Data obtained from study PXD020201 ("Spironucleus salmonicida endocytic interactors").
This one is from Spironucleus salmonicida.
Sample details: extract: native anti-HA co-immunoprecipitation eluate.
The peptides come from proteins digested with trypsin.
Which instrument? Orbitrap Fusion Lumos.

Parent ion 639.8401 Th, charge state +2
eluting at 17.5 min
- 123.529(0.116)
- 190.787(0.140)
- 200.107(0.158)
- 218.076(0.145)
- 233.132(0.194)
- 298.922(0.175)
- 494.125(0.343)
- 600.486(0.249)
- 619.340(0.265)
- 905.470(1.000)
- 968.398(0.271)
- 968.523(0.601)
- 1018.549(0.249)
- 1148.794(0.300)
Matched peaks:
233.132,a2+
619.340,y5+
905.470,y8+
1018.549,y9+
Candidates, best first:
1. M[+15.9949]IIANTHLGHR | 90%
PTMs: oxidation on M1; Elemental formula: C54H91N19O15S; Calculated mass: 1277.6663 Da; Mass error: -0.5 ppm; Backbone bonds with an ion: 3 of 10; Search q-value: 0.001; Protein match: Small ribosomal subunit protein uS2 (SS50377_18542, V6LCN2); Residues: 13-23; Precursor neutral mass: 1277.666 Da